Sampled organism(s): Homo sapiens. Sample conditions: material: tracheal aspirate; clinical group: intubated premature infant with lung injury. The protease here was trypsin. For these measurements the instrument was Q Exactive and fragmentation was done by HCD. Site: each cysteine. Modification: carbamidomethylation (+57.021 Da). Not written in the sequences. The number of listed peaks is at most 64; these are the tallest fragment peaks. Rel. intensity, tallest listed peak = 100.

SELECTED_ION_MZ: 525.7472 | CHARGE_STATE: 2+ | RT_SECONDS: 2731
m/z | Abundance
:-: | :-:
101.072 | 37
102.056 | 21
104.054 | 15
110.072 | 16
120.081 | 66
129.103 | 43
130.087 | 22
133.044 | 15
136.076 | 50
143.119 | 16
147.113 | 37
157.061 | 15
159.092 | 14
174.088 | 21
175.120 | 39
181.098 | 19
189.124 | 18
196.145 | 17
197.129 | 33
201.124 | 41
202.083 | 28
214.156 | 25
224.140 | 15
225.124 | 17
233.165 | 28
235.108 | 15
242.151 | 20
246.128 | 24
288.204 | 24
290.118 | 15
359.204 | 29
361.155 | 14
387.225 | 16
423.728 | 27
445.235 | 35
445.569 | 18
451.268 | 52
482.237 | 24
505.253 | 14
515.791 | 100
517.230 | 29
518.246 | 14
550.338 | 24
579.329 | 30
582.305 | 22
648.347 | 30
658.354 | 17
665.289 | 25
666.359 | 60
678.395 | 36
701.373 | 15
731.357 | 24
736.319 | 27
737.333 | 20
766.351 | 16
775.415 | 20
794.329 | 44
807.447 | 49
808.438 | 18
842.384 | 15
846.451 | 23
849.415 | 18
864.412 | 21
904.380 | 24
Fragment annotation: no assignments
Possible identities: no peptide assigned